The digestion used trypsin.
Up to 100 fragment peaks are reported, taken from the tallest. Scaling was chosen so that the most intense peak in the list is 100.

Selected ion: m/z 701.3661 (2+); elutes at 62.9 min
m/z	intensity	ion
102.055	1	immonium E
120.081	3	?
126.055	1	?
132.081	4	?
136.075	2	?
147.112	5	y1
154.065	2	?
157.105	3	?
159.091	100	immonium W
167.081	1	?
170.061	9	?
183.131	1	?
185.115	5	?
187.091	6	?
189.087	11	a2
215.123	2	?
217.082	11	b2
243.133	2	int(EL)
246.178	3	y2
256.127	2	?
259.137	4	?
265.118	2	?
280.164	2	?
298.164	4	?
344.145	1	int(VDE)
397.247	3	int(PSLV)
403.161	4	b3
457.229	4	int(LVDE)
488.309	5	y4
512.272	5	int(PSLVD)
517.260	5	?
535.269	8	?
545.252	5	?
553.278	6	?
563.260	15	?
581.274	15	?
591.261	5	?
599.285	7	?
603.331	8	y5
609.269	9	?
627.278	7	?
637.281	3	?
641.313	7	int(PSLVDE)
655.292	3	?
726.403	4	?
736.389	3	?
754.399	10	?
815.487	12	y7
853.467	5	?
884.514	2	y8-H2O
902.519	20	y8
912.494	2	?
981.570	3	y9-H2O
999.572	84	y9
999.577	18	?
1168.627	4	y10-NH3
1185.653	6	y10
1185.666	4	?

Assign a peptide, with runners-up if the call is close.
SEWPSLVDELVK (0.99)

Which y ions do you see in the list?
y1, y2, y4, y5, y7, y8, y9 and y10.